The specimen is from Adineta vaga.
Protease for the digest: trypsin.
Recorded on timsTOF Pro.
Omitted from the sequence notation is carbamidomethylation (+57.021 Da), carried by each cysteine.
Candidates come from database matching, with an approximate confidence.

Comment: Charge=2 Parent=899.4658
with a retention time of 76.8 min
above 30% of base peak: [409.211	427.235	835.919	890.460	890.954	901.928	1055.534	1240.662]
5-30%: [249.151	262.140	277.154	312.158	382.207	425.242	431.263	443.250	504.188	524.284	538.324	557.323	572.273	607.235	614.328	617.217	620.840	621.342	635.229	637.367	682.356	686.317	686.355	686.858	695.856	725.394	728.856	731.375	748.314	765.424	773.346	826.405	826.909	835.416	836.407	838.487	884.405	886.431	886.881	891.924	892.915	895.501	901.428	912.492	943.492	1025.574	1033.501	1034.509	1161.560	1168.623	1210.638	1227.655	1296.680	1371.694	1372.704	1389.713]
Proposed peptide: KPSNPIQFLSNYFDK (prob. 99%)
PTMs: none | Calculated monoisotopic mass: 1796.9097 Da | Matched intensity: 50% | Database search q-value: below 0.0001 | Precursor neutral mass: 1796.917 Da | Residues the ladder does not order: P2-N4
Fragment annotation: 890.95 = parent-NH3(2+); 890.46 = parent-H2O(2+); 409.21 = y3; 835.92 = y14(2+) M+1; 427.24 = b4; 835.42 = y14(2+); 773.35 = y6; 637.37 = b6; 686.32 = y5; 765.42 = b7; 572.27 = y4; 826.91 = y14-NH3(2+); 1161.56 = y9; 1025.57 = b9; 686.86 = b12-NH3(2+); 1372.70 = b12-NH3; 886.43 = y7; 912.49 = b8; 1034.51 = y8 M+1; 524.28 = b5; 826.41 = b14(2+); 1033.50 = y8; 1371.69 = y11; 686.36 = y11(2+); 262.14 = y2; 1389.71 = b12